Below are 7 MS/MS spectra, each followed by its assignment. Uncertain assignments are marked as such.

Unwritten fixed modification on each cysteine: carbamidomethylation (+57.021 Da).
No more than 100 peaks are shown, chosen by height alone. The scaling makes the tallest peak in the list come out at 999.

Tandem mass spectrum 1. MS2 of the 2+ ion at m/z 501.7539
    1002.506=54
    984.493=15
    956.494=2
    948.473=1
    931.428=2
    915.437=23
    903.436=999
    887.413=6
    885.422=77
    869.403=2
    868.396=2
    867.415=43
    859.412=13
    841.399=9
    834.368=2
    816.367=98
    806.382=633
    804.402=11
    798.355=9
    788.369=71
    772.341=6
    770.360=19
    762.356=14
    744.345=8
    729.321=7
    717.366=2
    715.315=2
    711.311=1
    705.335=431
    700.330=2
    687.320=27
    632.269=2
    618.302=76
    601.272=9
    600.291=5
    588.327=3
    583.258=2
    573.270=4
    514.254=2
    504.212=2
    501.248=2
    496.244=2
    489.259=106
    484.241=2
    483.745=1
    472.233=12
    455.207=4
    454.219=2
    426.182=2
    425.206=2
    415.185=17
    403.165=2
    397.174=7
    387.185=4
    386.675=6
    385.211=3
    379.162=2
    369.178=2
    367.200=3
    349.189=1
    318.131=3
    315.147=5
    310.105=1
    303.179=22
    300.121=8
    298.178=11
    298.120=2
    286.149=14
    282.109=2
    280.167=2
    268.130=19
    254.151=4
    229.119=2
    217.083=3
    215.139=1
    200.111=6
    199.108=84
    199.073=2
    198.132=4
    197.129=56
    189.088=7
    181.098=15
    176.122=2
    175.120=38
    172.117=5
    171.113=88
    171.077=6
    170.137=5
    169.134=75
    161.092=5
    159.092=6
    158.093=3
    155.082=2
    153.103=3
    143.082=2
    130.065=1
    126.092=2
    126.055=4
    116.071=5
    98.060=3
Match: no confident match

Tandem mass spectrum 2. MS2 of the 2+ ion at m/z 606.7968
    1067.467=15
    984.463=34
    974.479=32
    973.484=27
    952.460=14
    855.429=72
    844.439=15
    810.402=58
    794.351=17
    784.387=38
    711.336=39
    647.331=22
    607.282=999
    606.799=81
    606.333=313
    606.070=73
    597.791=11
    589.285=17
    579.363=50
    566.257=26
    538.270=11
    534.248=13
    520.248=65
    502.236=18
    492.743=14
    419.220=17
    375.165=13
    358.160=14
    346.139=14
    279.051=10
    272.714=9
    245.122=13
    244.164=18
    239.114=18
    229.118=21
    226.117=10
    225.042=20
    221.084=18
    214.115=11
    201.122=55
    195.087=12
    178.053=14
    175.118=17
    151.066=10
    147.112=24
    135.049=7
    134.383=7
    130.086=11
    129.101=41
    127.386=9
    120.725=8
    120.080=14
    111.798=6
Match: DLEAHIDSANK
Probability correct: 98%
Runners-up: none in contention
Modifications: none; Source protein: Myosin-9 (MYH9, P35579); Location: 1621-1631
Fragment matches: y1-H2O at 129.101 | y1-NH3 at 130.086 | y1 at 147.112 | a2 at 201.122 | b2 at 229.118 | b3 at 358.160 | y4 at 419.220 | y9^2+ at 492.743 | y5 at 534.248 | b5 at 566.257 | precursor-H2O^2+ at 597.791 | y6 at 647.331 | y7 at 784.387 | b7 at 794.351 | y8 at 855.429 | y9 at 984.463

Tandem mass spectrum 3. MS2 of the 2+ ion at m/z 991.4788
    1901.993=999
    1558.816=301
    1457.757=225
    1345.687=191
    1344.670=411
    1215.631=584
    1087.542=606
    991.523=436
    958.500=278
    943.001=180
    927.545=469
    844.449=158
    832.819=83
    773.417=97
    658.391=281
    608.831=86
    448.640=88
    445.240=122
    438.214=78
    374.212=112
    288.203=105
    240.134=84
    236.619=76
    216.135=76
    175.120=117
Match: no reliable match

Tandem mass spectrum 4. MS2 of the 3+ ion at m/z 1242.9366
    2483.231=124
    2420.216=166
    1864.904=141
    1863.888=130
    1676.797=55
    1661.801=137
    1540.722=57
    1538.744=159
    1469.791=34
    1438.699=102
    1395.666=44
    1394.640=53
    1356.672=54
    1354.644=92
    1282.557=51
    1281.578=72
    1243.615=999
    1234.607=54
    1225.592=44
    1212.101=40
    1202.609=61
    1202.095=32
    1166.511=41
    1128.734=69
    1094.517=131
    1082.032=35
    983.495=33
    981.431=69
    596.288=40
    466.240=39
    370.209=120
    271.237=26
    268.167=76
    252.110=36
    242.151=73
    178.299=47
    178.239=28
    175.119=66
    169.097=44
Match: unknown

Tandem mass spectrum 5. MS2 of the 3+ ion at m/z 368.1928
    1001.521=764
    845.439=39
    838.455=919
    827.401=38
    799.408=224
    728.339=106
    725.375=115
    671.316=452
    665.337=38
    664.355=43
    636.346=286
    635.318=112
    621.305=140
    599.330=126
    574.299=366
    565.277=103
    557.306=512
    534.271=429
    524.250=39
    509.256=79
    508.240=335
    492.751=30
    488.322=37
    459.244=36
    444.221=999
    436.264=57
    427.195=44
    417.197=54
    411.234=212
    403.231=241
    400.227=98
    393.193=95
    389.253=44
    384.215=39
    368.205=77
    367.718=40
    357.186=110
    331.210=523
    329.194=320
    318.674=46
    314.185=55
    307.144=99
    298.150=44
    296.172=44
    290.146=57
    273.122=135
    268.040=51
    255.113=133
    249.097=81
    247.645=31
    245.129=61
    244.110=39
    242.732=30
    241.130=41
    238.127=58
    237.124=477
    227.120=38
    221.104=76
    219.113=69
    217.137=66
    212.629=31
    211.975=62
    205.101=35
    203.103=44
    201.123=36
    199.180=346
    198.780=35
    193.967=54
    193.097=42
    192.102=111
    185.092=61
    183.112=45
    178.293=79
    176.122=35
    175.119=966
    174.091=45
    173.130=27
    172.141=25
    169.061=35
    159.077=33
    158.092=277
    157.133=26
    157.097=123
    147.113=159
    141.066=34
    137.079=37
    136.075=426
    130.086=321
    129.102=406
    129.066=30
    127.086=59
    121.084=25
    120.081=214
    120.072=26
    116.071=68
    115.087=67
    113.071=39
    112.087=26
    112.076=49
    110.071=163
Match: KEWINQER
Probability correct: 50%
Runners-up: something else 50%
Fragment matches: imm R-NH3 at 112.087 | y1-NH3 at 158.092 | y1 at 175.119 | y1 13C at 176.122 | b3-NH3 at 427.195 | b3 at 444.221 | b4 at 557.306 | b6 at 799.408

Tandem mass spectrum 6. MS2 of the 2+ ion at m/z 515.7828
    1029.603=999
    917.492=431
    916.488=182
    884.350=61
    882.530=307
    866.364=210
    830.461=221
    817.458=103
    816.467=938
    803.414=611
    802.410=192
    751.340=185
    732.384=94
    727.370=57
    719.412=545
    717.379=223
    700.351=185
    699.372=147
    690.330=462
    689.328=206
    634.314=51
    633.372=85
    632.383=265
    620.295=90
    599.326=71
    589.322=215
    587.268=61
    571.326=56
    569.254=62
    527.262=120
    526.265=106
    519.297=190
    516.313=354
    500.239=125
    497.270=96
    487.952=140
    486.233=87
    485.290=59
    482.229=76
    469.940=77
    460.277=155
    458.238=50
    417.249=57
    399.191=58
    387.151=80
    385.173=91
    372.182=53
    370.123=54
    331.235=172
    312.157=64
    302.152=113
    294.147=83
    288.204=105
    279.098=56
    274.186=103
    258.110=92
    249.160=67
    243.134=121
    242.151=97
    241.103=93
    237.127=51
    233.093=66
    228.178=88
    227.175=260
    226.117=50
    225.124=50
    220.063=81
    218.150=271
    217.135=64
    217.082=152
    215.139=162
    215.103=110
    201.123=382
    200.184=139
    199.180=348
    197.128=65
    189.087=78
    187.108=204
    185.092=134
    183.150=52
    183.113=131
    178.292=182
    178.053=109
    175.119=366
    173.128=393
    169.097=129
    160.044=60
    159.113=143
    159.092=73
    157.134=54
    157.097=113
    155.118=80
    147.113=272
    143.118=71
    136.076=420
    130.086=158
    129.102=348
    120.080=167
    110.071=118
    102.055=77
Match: VDPSLGMIAK
Probability correct: 90%
Runners-up: none in contention
Modifications: none; Source protein: Carnitine O-palmitoyltransferase 1, liver isoform (Cpt1a, P97742); Location: 77-86
Fragment matches: y1-H2O at 129.102 | y1-NH3 at 130.086 | y1 at 147.113 | a2 at 187.108 | y2-NH3 at 201.123 | b2 at 215.103 | y2 at 218.150 | b3-H2O at 294.147 | internal-LGM at 302.152 | b3 at 312.157 | y3 at 331.235 | b4 at 399.191 | y5 at 519.297 | internal-PSLGMI at 599.326 | y6 at 632.383 | y7 at 719.412 | y8 at 816.467

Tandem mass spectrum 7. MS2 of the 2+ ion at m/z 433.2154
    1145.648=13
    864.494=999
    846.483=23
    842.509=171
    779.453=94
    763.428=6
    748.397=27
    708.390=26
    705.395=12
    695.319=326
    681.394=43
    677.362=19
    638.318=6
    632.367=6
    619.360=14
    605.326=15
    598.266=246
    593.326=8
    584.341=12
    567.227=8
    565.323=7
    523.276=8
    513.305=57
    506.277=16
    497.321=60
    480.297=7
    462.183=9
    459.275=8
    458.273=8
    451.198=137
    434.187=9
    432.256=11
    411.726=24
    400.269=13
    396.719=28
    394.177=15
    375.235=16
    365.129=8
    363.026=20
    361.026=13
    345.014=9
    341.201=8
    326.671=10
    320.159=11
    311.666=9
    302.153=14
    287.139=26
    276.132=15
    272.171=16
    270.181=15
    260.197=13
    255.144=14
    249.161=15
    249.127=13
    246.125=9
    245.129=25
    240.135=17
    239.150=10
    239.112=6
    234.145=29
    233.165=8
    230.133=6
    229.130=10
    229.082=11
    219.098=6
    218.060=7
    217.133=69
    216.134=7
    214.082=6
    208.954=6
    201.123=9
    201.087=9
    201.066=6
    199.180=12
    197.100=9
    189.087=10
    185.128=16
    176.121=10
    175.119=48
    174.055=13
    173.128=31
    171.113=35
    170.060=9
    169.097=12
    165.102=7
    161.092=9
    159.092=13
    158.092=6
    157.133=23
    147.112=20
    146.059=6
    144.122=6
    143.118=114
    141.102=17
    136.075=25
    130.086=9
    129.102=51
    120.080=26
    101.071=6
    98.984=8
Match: GLPFGCSK
Probability correct: 95%
Runners-up: none in contention
Modifications: only the fixed ones
Fragment matches: imm F at 120.080 | y1-H2O at 129.102 | y1-NH3 at 130.086 | a2 at 143.118 | a2 13C at 144.122 | y1 at 147.112 | b2 at 171.113 | y2-H2O at 216.134 | y2 at 234.145 | internal-FGC at 365.129 | y3 at 394.177 | y4 at 451.198 | internal-PFGC at 462.183 | y5 at 598.266 | y6 at 695.319

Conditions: Species in the dataset: Homo sapiens and Mus musculus. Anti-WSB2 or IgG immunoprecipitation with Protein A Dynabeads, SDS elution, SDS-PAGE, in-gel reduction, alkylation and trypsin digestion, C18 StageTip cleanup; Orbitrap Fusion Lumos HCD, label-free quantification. The peptides come from proteins digested with trypsin. Mass spectrometer: Orbitrap Fusion Lumos. Fragment peaks have been charge-reduced to 1+ wherever their charge could be determined.